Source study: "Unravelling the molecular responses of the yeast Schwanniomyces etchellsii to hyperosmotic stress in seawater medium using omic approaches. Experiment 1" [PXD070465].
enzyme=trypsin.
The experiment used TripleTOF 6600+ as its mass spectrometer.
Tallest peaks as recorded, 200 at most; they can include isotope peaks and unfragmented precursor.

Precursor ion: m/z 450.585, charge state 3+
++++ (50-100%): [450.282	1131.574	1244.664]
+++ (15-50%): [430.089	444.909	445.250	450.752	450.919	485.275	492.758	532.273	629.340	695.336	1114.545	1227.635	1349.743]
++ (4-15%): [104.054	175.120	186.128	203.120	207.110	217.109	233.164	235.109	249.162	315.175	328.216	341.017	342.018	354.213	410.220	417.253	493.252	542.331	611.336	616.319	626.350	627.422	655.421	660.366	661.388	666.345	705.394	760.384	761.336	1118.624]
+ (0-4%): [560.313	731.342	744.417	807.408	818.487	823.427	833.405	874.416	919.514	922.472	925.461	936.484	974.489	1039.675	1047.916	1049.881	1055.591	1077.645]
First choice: KGKEVLYDLER
Estimated confidence: firm
Mods: none
Molecular formula: C60H100N16O19
Monoisotopic mass: 1348.7351 Da
Intensity explained: 21%
Bond coverage: 7 of 10
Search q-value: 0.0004
Residues the ladder does not order: K3-V5, L9-E10
Assignments: 175.120: y1; 417.253: y3; 532.273: y4; 695.336: y5; 611.336: y10++; 186.128: b2; 542.331: b5; 655.421: b6; 328.216: b6++; 818.487: b7; 445.250: y7-H2O++; 627.422: a6; 444.909: precursor-NH3+++